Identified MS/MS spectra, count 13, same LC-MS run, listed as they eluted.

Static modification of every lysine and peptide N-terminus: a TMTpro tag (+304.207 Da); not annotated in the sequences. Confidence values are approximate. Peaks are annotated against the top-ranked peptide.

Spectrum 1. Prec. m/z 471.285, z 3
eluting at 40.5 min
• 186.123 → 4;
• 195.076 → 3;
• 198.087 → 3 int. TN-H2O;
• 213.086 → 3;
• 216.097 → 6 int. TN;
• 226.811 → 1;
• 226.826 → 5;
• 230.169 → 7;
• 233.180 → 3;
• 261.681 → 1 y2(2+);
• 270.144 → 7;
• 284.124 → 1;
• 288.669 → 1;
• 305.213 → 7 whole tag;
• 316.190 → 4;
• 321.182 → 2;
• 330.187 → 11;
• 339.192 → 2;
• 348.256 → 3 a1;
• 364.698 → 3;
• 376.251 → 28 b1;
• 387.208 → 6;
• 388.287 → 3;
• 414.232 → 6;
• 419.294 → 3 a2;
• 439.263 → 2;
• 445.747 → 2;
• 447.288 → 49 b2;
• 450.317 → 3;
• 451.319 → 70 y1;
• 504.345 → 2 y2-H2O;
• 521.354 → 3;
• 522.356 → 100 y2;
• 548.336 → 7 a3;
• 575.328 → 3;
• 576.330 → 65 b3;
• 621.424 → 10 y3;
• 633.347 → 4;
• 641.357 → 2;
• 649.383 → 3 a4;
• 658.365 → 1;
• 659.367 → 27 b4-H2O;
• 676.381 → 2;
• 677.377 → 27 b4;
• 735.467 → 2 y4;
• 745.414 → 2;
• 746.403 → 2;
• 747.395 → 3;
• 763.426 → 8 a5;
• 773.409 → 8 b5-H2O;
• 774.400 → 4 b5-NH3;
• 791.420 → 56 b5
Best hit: AAETNVAK
Reliability: 0.99
Modified residues: only the fixed ones | Backbone bonds with an ion: 7 of 7 | Stretches of unproven order: none

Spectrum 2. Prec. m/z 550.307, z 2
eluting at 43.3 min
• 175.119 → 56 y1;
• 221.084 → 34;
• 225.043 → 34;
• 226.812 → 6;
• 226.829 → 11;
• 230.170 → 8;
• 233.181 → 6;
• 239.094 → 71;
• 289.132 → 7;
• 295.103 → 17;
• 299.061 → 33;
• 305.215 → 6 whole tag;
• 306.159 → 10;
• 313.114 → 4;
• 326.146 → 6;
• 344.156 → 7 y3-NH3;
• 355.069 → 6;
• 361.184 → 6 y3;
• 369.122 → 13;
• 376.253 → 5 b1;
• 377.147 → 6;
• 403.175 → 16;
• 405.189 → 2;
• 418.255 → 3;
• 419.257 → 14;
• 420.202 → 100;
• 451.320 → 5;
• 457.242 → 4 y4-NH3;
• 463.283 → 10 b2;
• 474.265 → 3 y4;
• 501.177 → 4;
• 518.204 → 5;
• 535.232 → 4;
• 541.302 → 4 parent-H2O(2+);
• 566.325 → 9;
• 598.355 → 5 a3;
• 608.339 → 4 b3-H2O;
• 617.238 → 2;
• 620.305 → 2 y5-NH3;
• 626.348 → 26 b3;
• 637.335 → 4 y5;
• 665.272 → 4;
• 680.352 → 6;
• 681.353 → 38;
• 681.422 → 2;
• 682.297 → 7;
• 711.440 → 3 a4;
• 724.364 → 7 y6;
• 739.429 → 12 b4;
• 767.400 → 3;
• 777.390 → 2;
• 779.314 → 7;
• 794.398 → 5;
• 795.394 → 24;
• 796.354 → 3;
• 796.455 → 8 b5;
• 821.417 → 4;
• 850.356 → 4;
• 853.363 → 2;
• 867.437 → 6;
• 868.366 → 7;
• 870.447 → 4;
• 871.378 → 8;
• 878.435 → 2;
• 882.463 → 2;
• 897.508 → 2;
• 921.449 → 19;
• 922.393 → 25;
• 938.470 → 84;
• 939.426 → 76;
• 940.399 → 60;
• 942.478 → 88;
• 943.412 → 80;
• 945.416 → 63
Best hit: ASYLGER
Reliability: 0.90
Modified residues: only the fixed ones | Backbone bonds with an ion: 6 of 6 | Stretches of unproven order: none

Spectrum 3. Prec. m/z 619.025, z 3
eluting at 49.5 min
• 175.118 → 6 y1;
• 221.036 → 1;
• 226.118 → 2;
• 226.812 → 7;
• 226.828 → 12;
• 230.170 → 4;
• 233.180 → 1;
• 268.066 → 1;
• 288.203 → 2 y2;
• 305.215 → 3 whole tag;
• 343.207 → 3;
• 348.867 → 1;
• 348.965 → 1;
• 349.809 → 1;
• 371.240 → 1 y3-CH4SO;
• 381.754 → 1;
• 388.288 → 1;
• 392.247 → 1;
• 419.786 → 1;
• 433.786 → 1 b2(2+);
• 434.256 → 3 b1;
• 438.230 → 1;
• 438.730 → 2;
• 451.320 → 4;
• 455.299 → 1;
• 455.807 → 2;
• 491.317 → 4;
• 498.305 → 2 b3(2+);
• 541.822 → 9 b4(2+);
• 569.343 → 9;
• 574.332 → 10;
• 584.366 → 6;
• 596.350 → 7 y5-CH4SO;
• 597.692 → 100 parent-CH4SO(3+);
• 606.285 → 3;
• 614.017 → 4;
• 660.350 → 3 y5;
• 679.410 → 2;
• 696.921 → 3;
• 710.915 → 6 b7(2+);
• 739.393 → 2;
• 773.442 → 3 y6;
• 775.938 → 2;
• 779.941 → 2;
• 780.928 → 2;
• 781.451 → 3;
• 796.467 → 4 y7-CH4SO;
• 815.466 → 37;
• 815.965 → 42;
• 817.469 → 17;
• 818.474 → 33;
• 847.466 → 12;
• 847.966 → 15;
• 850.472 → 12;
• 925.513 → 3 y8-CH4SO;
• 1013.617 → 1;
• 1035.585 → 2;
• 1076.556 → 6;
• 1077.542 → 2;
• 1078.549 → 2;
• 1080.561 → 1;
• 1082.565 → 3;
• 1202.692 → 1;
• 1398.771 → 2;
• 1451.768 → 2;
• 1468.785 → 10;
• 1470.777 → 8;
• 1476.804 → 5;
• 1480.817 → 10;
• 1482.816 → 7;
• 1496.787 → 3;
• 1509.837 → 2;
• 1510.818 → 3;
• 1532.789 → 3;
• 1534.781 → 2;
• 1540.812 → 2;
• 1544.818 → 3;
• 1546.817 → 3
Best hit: EKESLPQM[Oxidation]LR
Reliability: 0.90
Modified residues: oxidation on M8 | Backbone bonds with an ion: 8 of 9 | Stretches of unproven order: P6-Q7

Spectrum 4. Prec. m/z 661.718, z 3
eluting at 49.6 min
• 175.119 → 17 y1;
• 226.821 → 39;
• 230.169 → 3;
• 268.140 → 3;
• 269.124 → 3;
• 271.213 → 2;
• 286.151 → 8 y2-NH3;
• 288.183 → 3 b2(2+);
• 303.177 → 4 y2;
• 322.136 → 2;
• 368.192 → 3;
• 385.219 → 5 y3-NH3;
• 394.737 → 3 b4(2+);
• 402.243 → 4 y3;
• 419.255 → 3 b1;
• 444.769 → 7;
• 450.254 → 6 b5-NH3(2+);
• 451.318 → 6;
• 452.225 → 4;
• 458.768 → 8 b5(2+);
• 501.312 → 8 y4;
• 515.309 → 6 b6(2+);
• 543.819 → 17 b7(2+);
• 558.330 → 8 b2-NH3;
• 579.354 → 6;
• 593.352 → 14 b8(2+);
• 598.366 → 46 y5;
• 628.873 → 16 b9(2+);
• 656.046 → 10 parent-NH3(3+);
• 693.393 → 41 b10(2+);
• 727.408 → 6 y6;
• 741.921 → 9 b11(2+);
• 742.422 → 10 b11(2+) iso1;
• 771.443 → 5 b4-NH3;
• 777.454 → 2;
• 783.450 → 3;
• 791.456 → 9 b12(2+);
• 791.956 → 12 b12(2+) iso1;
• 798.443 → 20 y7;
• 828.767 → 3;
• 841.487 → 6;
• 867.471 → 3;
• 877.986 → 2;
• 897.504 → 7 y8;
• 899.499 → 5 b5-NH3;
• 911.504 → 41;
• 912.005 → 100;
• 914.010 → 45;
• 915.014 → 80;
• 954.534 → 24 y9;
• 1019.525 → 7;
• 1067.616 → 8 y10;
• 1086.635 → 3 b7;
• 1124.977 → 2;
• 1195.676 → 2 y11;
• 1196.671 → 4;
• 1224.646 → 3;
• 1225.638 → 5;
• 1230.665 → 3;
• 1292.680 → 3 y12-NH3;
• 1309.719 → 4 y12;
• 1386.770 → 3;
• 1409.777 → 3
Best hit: NRVNQLGVAEPVVQR
Reliability: 0.99
Modified residues: only the fixed ones | Backbone bonds with an ion: 14 of 14 | Stretches of unproven order: none

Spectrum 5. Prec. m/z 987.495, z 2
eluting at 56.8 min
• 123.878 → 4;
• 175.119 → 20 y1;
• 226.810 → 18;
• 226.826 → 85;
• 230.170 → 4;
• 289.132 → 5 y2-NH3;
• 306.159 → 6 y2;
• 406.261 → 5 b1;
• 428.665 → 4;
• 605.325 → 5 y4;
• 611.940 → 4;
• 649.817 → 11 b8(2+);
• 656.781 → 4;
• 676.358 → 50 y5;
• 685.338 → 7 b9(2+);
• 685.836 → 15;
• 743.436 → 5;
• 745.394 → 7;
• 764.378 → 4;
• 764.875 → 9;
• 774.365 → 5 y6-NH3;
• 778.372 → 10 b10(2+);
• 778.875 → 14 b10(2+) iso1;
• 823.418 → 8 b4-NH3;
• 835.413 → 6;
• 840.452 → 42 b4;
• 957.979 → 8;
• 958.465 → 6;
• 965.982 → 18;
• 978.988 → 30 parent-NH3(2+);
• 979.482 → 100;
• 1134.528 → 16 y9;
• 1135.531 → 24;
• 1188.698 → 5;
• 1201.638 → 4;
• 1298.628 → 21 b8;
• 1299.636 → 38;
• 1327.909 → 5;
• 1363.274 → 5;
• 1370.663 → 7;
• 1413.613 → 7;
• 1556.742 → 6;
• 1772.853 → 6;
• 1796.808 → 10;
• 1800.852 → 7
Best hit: TRYDQQSDAWIMR
Reliability: 0.99
Modified residues: only the fixed ones | Backbone bonds with an ion: 7 of 12 | Stretches of unproven order: R2-D4, Q5-D8

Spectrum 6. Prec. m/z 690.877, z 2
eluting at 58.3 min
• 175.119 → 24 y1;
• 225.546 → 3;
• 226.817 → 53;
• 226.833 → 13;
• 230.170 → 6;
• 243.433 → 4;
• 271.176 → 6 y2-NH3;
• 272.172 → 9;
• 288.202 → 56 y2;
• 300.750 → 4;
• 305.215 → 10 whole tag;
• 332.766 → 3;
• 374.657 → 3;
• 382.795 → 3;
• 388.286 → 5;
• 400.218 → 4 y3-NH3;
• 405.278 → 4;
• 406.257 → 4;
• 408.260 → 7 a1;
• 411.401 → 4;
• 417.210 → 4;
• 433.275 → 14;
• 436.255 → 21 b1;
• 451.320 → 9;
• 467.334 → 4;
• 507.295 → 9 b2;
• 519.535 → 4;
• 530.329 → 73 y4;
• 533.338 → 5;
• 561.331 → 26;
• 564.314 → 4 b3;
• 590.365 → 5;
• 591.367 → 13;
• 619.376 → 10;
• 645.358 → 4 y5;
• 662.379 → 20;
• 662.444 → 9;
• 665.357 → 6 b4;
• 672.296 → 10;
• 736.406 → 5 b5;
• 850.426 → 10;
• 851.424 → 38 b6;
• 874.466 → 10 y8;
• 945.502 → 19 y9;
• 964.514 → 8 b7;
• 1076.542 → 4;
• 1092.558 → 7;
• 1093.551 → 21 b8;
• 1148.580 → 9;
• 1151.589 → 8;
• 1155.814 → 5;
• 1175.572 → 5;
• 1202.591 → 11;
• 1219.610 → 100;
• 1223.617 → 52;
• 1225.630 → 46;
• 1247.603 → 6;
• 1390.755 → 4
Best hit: MAGTADIEIR
Reliability: 0.99
Modified residues: only the fixed ones | Backbone bonds with an ion: 9 of 9 | Stretches of unproven order: none

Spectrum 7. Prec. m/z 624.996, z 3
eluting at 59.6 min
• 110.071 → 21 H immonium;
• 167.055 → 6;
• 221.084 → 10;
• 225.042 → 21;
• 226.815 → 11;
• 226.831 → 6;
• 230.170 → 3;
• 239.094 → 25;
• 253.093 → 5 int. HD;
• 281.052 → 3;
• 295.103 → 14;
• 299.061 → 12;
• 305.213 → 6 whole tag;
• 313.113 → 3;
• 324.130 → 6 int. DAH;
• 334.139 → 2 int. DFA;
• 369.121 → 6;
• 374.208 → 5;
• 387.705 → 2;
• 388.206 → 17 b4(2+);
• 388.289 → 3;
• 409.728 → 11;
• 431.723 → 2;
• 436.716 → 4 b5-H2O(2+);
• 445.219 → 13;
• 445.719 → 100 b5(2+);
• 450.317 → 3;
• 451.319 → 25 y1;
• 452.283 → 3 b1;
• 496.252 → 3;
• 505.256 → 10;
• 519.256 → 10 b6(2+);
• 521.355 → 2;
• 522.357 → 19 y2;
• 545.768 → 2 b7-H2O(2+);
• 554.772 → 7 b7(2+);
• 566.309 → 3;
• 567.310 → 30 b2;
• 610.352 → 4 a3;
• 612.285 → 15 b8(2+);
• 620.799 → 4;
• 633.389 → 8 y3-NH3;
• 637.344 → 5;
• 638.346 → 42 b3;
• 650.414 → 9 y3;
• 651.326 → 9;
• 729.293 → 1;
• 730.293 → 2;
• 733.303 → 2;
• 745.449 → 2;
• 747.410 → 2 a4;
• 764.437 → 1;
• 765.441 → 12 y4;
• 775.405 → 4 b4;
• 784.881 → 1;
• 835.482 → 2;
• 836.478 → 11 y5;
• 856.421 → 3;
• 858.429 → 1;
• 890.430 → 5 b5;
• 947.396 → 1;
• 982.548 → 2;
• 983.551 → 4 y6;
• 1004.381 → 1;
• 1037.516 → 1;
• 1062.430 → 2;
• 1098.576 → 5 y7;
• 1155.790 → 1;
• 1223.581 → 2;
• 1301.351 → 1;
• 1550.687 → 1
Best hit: FDAHDFADQAK
Reliability: 0.99
Modified residues: only the fixed ones | Backbone bonds with an ion: 10 of 10 | Stretches of unproven order: none

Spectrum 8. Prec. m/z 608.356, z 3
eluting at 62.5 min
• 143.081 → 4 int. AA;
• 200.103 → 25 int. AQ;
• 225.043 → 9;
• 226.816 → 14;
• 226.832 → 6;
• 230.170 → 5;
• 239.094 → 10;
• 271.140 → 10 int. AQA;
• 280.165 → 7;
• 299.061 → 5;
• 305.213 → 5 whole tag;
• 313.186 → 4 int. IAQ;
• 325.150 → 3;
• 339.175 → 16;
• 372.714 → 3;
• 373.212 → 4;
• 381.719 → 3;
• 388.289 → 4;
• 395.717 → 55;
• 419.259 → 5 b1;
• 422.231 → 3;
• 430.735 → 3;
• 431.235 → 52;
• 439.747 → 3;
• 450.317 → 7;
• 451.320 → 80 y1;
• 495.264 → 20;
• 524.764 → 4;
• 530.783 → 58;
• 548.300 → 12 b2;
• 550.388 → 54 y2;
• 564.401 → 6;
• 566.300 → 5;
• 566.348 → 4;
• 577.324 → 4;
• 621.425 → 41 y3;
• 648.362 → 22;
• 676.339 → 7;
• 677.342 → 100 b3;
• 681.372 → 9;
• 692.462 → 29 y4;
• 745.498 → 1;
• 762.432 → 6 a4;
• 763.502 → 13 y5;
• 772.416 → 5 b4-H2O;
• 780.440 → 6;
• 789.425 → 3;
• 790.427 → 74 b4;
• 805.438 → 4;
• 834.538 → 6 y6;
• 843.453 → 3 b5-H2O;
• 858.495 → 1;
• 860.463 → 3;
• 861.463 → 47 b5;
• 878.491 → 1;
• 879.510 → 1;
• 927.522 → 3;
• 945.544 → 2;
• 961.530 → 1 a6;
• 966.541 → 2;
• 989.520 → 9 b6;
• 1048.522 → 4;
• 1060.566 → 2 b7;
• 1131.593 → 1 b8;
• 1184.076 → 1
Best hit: NEEIAQAAAAVK
Reliability: 0.99
Modified residues: only the fixed ones | Backbone bonds with an ion: 11 of 11 | Stretches of unproven order: none

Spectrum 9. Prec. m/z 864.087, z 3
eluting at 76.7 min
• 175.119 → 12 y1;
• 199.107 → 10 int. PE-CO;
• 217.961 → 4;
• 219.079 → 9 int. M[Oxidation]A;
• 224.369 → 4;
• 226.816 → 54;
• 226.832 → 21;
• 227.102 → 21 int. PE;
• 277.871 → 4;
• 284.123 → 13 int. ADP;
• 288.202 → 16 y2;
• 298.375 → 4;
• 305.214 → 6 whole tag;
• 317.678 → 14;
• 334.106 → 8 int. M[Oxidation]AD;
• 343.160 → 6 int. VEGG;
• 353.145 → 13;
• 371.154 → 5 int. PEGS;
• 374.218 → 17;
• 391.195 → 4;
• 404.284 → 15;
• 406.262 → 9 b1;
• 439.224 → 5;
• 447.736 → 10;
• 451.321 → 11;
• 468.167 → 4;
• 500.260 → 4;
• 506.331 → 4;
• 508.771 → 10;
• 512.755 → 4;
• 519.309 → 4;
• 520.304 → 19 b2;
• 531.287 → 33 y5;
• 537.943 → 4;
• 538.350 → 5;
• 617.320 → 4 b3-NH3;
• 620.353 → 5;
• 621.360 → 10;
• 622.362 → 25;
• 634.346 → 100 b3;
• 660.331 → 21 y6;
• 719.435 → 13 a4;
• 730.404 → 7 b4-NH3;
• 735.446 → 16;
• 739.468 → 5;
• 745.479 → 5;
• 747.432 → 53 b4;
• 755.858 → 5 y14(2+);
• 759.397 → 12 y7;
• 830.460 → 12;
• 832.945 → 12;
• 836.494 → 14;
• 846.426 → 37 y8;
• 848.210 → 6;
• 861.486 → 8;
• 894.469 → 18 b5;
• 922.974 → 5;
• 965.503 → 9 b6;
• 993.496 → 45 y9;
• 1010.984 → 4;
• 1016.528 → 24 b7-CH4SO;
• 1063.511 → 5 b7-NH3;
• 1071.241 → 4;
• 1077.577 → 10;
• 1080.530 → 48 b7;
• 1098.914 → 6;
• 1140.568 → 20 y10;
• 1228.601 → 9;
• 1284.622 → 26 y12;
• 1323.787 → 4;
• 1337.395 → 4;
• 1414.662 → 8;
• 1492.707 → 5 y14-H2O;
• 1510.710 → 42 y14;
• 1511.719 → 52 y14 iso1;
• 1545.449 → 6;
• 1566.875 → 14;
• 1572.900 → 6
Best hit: TNNLM[Oxidation]ADPEGSFFSVEGGEIR
Reliability: 0.99
Modified residues: oxidation on M5 | Backbone bonds with an ion: 16 of 20 | Stretches of unproven order: P8-E9, G10-S11, G17-E19

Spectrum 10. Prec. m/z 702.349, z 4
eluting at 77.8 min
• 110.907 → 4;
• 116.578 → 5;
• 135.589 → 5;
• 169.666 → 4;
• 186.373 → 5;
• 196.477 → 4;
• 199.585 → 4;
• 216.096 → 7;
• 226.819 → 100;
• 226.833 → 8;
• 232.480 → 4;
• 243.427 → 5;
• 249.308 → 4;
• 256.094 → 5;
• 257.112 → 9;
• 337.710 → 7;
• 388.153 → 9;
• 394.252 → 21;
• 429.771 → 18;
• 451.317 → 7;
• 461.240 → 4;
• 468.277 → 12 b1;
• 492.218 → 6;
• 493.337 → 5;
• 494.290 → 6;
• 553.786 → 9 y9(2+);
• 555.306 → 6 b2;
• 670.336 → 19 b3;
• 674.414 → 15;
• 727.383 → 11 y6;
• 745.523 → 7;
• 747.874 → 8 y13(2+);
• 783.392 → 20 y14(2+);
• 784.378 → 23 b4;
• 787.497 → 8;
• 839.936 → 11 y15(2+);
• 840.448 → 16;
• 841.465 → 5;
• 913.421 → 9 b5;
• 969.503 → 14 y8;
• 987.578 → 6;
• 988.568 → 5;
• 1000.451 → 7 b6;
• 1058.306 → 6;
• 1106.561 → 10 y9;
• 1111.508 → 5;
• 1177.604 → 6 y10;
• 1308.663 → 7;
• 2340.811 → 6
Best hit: YSDNESQLASVMAHEISHVTQR
Reliability: 0.99
Modified residues: only the fixed ones | Backbone bonds with an ion: 13 of 21 | Stretches of unproven order: S10-M12, E15-I16, S17-R22

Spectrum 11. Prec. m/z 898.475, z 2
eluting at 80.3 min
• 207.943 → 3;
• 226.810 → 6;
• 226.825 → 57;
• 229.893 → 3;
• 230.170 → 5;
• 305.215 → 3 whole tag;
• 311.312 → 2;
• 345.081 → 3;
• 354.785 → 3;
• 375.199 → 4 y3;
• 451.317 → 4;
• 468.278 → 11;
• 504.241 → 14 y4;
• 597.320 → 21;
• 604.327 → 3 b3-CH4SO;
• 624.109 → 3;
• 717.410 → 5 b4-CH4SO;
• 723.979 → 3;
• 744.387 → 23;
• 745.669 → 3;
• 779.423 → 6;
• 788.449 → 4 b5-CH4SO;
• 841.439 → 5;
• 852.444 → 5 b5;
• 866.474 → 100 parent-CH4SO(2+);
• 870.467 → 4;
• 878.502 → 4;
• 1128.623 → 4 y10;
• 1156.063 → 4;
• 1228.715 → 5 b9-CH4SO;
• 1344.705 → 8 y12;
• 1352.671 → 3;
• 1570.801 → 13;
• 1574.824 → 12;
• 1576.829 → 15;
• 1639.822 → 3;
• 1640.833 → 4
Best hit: M[Oxidation]SEIAIVLDEAER
Reliability: 0.90
Modified residues: oxidation on M1 | Backbone bonds with an ion: 5 of 12 | Stretches of unproven order: S2-E3, I4-A5, I6-D9, A11-R13

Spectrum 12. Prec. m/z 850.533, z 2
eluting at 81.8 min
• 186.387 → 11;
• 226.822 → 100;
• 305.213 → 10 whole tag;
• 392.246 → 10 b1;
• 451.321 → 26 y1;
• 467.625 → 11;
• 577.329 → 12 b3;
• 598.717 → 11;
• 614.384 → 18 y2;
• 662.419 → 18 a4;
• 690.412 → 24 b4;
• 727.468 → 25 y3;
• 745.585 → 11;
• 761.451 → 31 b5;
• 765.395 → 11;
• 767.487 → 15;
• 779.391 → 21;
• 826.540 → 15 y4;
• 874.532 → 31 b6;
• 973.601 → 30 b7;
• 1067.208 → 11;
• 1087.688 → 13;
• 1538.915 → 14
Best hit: SANIALVLYK
Reliability: 0.99
Modified residues: only the fixed ones | Backbone bonds with an ion: 8 of 9 | Stretches of unproven order: A2-N3

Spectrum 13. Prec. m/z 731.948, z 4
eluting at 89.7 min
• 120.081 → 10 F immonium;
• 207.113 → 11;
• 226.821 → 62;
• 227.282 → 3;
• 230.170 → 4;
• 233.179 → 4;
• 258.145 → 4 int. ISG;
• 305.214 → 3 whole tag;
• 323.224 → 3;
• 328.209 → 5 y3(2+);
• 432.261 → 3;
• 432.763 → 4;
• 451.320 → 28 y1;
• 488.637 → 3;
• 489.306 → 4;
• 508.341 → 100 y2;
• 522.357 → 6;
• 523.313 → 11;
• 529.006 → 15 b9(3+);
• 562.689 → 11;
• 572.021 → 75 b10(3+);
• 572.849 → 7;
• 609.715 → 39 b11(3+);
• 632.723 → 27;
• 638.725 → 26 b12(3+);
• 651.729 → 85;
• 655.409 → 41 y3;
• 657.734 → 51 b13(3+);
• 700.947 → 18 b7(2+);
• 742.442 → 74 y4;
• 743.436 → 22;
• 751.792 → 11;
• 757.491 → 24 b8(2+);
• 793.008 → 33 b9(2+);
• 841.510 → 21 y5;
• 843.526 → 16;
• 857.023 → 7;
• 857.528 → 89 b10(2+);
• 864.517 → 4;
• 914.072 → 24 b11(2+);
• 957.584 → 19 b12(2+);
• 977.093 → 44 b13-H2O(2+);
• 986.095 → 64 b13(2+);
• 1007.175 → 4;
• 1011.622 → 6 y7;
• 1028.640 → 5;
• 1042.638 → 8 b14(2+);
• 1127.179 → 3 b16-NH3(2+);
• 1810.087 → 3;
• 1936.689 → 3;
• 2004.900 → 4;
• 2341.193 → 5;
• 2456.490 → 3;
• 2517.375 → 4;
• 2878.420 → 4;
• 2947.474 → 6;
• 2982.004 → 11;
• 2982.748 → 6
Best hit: RPKEPAILAEISGIVSFGK
Reliability: 0.99
Modified residues: only the fixed ones | Backbone bonds with an ion: 12 of 18 | Stretches of unproven order: R1-I7

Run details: Protease: trypsin. Spectra were acquired on Orbitrap Fusion Lumos.